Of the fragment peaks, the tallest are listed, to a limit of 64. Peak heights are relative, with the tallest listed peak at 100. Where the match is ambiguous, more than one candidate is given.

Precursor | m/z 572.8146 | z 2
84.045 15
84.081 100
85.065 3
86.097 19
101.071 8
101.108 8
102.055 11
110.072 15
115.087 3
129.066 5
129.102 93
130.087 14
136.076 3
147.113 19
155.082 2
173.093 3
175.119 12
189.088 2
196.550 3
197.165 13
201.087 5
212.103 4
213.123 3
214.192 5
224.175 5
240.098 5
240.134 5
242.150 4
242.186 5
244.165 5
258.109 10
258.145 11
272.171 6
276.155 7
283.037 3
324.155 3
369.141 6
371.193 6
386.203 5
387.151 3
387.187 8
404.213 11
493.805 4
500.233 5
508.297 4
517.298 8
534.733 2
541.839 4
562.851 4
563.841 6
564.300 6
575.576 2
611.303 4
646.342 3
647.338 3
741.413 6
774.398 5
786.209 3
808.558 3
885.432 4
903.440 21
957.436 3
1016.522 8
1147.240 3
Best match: KIEQEIQEK [99%]
Molecular formula: C49H85N13O18 | Error: +1.0 ppm | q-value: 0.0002 | Taxon: Sparus aurata | Precursor neutral mass: 1143.615 Da | Order taken from the database: none
Matched peaks: 147.113 [y1 +K]; 276.155 [y2 +E]; 404.213 [y3 +Q]; 517.298 [y4 +I]; 646.342 [y5 +E]; 774.398 [y6 +Q]; 903.440 [y7 +E]; 1016.522 [y8 +I]; 242.186 [b2 +KI]; 741.413 [b6]; 129.102 [y1-H2O]; 130.087 [y1-NH3]; 258.145 [y2-H2O]; 386.203 [y3-H2O]; 387.187 [y3-NH3]; 885.432 [y7-H2O]; 224.175 [b2-H2O]; 611.303 [b5-NH3]; 101.108 [a1]; 214.192 [a2]; 564.300 [p-NH3 2+]; 369.141 [int(EQE-H2O)]; 371.193 [int(IEQ)]; 387.151 [int(EQE)]; 500.233 [int(IEQE)]; 84.045 [imm E-H2O]; 84.081 [imm K-NH3]; 86.097 [imm L/I]; 101.071 [imm Q]; 102.055 [imm E]

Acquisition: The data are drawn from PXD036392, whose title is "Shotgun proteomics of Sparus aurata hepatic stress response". Taxonomy: Sparus aurata. Proteins were cut into peptides with trypsin. Acquisition instrument: Q Exactive.